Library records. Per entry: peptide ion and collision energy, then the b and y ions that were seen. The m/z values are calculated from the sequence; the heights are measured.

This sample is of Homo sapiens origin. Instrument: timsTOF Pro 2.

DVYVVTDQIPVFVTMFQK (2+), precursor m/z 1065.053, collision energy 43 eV
#1 215.103	134 = b2
#2 378.166	719 = b3
#3 422.240	743 = y3
#4 477.234	634 = b4
#5 553.280	670 = y4
#6 576.303	779 = b5
#7 654.328	999 = y5
#8 677.350	646 = b6
#9 753.396	816 = y6
#10 792.377	670 = b7
#11 900.465	414 = y7
#12 920.436	122 = b8
#13 999.533	621 = y8
#14 1033.520	536 = b9
#15 1096.586	548 = y9
#16 1209.670	804 = y10
#17 1452.755	280 = y12
#18 1553.803	134 = y13

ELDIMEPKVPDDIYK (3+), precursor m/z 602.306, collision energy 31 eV
#1 310.176	451 = y2
#2 358.161	197 = b3
#3 375.687	289 = y6++
#4 537.795	999 = y9++
#5 538.287	101 = y4
#6 602.316	495 = y10++
#7 653.314	171 = y5
#8 667.837	478 = y11++
#9 724.379	324 = y12++
#10 731.328	228 = b6
#11 750.367	916 = y6
#12 781.892	973 = y13++
#13 838.434	294 = y14++
#14 849.435	350 = y7
#15 977.530	408 = y8
#16 1055.544	145 = b9
#17 1074.583	219 = y9
#18 1203.626	210 = y10
#19 1334.666	92 = y11

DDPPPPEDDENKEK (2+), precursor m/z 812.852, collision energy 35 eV
#1 425.167	523 = b4
#2 518.293	999 = y4
#3 647.336	555 = y5
#4 762.363	936 = y6
#5 1006.432	349 = y8
#6 1200.538	159 = y10
#7 1297.591	190 = y11

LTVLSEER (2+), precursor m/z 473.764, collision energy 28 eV
#1 215.139	88 = b2
#2 304.162	65 = y2
#3 314.207	36 = b3
#4 427.292	44 = b4
#5 433.204	112 = y3
#6 520.236	657 = y4
#7 633.320	997 = y5
#8 732.389	999 = y6
#9 772.409	37 = b7
#10 833.436	484 = y7

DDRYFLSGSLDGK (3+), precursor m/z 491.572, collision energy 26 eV
#1 319.161	674 = y3
#2 405.693	412 = b6++
#3 550.226	575 = b4
#4 576.299	999 = y6
#5 577.777	912 = b10++
#6 663.331	637 = y7
#7 679.341	999 = y12++
#8 697.294	949 = b5
#9 776.415	337 = y8
#10 810.378	687 = b6

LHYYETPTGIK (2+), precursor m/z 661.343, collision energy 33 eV
#1 251.150	999 = b2
#2 317.218	303 = y3
#3 414.214	400 = b3
#4 515.319	253 = y5
#5 577.277	249 = b4
#6 616.366	397 = y6
#7 706.320	361 = b5
#8 745.409	342 = y7
#9 807.367	214 = b6
#10 904.420	152 = b7
#11 908.472	47 = y8
#12 1062.489	140 = b9
#13 1071.536	692 = y9
#14 1175.573	140 = b10

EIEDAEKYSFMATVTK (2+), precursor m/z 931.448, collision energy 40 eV
#1 487.203	422 = b4
#2 519.314	999 = y5
#3 650.354	103 = y6
#4 797.423	288 = y7
#5 815.378	525 = b7
#6 884.455	216 = y8
#7 978.441	433 = b8
#8 1047.518	515 = y9
#9 1065.474	103 = b9
#10 1175.613	258 = y10
#11 1515.667	124 = b13

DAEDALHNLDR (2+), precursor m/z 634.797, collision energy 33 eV
#1 290.146	106 = y2
#2 316.114	186 = b3
#3 403.230	150 = y3
#4 431.141	284 = b4
#5 502.178	281 = b5
#6 517.273	382 = y4
#7 615.262	237 = b6
#8 654.332	999 = y5
#9 752.321	170 = b7
#10 767.416	165 = y6
#11 838.453	444 = y7
#12 866.364	240 = b8
#13 953.480	413 = y8
#14 979.448	26 = b9
#15 1082.522	263 = y9
#16 1094.475	106 = b10

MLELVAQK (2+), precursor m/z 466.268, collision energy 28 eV
#1 245.132	56 = b2
#2 275.171	125 = y2
#3 346.208	363 = y3
#4 374.174	157 = b3
#5 445.277	342 = y4
#6 487.258	146 = b4
#7 558.361	314 = y5
#8 586.327	56 = b5
#9 657.364	60 = b6
#10 687.404	999 = y6
#11 800.488	737 = y7

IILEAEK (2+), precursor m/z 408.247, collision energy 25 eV
#1 227.175	161 = b2
#2 276.155	165 = y2
#3 340.259	189 = b3
#4 347.193	42 = y3
#5 476.235	207 = y4
#6 589.319	999 = y5
#7 702.403	775 = y6

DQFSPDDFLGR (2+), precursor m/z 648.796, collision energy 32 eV
#1 232.140	479 = y2
#2 244.093	338 = b2
#3 345.224	619 = y3
#4 391.161	224 = b3
#5 478.193	187 = b4
#6 492.293	187 = y4
#7 575.246	57 = b5
#8 607.320	255 = y5
#9 722.347	276 = y6
#10 819.400	999 = y7
#11 906.432	640 = y8
#12 952.368	198 = b8
#13 1053.500	52 = y9